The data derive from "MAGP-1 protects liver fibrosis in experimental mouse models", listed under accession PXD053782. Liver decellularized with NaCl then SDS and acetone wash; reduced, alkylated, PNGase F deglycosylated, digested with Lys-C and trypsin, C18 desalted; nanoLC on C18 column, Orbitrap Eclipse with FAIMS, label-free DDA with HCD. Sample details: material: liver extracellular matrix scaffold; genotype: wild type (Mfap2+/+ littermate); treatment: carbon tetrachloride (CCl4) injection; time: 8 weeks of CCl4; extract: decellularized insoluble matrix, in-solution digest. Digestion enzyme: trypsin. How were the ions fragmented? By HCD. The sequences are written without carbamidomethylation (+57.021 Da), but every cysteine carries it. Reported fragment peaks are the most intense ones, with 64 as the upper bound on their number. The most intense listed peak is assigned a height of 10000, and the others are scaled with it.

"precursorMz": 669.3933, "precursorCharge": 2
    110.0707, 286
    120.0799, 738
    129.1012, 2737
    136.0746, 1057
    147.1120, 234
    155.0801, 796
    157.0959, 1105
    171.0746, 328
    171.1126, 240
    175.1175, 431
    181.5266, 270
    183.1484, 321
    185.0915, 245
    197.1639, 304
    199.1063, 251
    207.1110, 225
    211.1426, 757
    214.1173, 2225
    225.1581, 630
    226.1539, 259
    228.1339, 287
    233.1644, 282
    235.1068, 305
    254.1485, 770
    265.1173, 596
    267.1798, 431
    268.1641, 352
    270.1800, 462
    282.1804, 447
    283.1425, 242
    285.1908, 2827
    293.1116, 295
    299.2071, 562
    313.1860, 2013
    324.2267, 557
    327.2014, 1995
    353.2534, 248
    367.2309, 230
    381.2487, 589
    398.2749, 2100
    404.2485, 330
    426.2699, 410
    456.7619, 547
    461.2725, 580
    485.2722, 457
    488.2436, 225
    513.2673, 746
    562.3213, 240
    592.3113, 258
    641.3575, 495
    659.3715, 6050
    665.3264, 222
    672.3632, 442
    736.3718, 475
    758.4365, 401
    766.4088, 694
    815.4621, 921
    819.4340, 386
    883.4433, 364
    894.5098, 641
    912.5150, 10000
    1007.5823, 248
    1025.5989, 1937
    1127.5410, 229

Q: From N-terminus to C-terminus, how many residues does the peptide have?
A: Number of residues: 15.

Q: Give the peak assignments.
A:
147.1120	y1 +K
404.2485	y4 +TGV
461.2725	y5 +G
562.3213	y6 +T
659.3715	y7 +P
758.4365	y8 +V
815.4621	y9 +G
912.5150	y10 +P
456.7619	y10(2+)
1025.5989	y11 +L
157.0959	b2 +GV
214.1173	b3 +G
313.1860	b4 +V
426.2699	b5 +L
285.1908	y3-H2O
641.3575	y7-H2O
894.5098	y10-H2O
1007.5823	y11-H2O
129.1012	a2
398.2749	a5
155.0801	int PG
171.1126	int PT-CO
183.1484	int LP-CO
199.1063	int PT
211.1426	int LP
254.1485	int PGV
268.1641	int LPG
270.1800	int GVL
367.2309	int GVLP
513.2673	int PTGTGV

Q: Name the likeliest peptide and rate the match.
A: GVGVLPGVPTGTGVK (0.99)

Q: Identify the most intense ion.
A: The m/z 912.5150 peak is y10, meaning the last 10 residues (PGVPTGTGVK), charge 1+.

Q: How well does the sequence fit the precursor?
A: Theoretical m/z = 669.3930, thus error = +0.4 ppm.

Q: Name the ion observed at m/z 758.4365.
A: The ion observed at m/z 758.4365 is y8. It represents the last 8 residues (VPTGTGVK), charge 1+.

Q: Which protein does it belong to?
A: Elastin (Eln, P54320), residues 225 to 239; number of other genes with the same peptide: 1.